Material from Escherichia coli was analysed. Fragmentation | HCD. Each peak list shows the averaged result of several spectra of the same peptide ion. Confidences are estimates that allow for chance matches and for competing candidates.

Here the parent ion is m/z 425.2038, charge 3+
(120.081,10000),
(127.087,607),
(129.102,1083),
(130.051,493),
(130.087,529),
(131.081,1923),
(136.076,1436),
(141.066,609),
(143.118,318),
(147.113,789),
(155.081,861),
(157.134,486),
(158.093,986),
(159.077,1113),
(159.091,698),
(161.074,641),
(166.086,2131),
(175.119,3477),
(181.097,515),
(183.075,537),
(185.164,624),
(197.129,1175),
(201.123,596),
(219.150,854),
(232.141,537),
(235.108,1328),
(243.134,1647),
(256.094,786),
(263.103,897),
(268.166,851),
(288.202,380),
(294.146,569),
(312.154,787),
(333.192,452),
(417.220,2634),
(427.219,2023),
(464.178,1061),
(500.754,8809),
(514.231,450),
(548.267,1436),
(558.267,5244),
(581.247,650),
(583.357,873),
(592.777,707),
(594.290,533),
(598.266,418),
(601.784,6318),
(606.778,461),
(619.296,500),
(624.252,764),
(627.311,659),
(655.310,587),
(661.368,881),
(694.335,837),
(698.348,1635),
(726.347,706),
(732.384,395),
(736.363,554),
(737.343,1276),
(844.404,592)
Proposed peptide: ASDFVLAMGQGR with a sodium ion in place of a proton (+21.982 Da); the site is not settled [99%]
Source protein: Trigger factor (tig, P0A850) | Species: Escherichia coli
Fragment matches: y_1 = 175.119 | y_2 = 232.141 | y_4 = 417.220 | y_5 = 548.267 | y_6 = 619.296 | y_7 = 732.384 | y_10(2+) = 558.267 | y_11(2+) = 601.784 | b_2 = 159.077 | b_6 = 655.310 | b_7 = 726.347 | y_1-17 = 158.093 | y_11-18(2+) = 592.777 | b_2-18 = 141.066 | a_2 = 131.081 | a_6 = 627.311 | a_7 = 698.348 | Imm-F = 120.081